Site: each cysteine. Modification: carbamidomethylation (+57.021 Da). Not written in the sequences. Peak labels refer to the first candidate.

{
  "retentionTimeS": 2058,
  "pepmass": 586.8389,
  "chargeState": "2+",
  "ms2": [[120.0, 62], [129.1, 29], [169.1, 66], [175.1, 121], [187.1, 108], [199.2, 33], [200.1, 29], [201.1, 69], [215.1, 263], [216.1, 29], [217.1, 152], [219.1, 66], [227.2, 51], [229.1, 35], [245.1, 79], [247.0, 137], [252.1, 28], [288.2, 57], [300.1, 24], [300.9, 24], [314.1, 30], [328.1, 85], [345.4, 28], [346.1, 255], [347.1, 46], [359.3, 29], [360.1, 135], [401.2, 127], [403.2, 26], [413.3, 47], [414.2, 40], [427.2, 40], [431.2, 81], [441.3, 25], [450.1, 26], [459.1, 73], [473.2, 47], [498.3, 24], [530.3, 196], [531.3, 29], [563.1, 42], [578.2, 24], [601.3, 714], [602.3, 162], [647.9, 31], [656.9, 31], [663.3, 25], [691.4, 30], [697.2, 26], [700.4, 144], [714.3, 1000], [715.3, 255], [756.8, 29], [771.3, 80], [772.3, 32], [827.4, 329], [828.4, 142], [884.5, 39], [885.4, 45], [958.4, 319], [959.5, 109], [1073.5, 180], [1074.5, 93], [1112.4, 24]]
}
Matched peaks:
y6: 714.3
y5: 601.3
y7: 827.4
y8: 958.4
b2: 215.1
y6 13C: 715.3
b3: 346.1
y4: 530.3
y9: 1073.5
y5 13C: 602.3
y7 13C: 828.4
y3: 401.2
y1: 175.1
y8 13C: 959.5
a2: 187.1
y9 13C: 1074.5
b3-H2O: 328.1
a4: 431.2
b4: 459.1
y2: 288.2
b8: 885.4
b7: 772.3
y4 13C: 531.3
b4-H2O: 441.3
Peptide call: VDMLLAELLR (high, 99%)
Mods: none
Elemental formula: C52H93N13O15S
Mass error: -0.2 ppm
Explained intensity: 71%
Backbone bonds with an ion: 9 of 9
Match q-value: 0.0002
Precursor neutral mass: 1171.663 Da

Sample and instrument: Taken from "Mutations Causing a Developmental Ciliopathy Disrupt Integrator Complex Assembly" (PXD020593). The study's record names Drosophila melanogaster and Homo sapiens. Enzyme: trypsin. Instrument | Orbitrap Fusion. MS2 resolution: low (0.5 m/z tolerance).